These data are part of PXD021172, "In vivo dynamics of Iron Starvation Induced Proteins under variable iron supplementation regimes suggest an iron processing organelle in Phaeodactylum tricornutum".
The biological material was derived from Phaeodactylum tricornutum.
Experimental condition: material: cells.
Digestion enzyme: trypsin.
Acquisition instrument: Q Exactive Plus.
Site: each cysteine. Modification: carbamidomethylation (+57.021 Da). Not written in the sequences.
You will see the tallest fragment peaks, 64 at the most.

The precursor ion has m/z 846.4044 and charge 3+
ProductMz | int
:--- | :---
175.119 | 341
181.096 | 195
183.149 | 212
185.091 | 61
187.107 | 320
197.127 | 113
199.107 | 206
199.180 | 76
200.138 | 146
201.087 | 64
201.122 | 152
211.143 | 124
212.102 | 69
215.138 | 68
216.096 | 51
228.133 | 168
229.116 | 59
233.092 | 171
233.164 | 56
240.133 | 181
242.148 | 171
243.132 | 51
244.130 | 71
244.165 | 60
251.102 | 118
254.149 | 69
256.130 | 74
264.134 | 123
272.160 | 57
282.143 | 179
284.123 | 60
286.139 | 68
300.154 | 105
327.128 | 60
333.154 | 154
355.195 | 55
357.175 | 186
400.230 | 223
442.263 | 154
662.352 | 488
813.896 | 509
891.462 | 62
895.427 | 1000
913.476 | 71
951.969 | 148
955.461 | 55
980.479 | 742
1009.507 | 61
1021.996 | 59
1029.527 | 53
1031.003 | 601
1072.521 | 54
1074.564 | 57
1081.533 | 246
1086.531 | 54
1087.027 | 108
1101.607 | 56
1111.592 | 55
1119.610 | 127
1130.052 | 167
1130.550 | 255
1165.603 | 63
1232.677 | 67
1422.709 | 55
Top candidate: YDPTTGIYGMDFFVCLTRPGAR
Confidence: good, 90%
Calculated mass: 2536.1879 Da; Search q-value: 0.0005; Protein's organism: Phaeodactylum tricornutum; Precursor neutral mass: 2536.191 Da; Residues the ladder does not order: Y1-D2, G9-D11, F12-R18, P19-A21
Explained peaks:
895.427,y15^2
980.479,y17^2
1031.003,y18^2
813.896,y14^2
662.352,y11^2
175.119,y1
1130.550,y20^2 iso1
1081.533,y19^2
400.230,y4
199.107,internal PT
181.096,internal PT-H2O
357.175,internal PTTG
282.143,internal PTT-H2O
1130.052,y20^2
951.969,y16^2
251.102,a2
197.127,internal LT-H2O
300.154,internal PTT
254.149,internal TGI-H2O
215.138,internal LT
1021.996,y18-H2O^2
272.160,internal TGI
1072.521,y19-H2O^2